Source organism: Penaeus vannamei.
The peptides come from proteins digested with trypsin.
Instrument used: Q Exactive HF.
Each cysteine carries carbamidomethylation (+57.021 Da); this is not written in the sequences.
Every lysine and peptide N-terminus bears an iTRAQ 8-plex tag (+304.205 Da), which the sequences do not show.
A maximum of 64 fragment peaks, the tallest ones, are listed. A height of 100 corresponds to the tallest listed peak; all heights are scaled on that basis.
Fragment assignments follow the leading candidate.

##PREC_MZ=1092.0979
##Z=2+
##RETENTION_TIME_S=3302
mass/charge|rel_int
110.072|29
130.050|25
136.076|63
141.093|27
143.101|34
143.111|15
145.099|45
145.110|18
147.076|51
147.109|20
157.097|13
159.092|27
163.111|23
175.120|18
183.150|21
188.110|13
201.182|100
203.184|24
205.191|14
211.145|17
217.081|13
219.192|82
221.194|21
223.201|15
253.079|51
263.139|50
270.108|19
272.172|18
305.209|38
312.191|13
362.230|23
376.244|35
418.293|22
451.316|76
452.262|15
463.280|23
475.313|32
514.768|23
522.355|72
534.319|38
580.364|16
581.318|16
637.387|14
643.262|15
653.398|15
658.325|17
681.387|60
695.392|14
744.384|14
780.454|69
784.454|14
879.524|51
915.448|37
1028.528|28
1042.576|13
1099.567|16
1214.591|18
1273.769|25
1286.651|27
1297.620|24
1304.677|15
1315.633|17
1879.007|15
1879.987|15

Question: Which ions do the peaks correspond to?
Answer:
imm Y: 136.076
whole tag: 305.209
b1: 362.230
y1: 451.316
y2: 522.355
y3: 637.387
a3: 653.398
b3: 681.387
y4: 784.454
y5-H2O: 879.524
y6-H2O: 1042.576
b8: 1286.651

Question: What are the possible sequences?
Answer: GYRDLVDYLFDAK
How sure: 99%

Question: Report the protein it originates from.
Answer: CCHC-type domain-containing protein (C7M84_005767, A0A3R7QRL8), residues 690 to 702.

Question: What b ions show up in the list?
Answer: b1, b3 and b8.

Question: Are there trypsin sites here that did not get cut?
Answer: Yes, 1; the enzyme did not cut after R3.

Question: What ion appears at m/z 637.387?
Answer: It is y3 at m/z 637.387: the last 3 residues (DAK), charge 1+.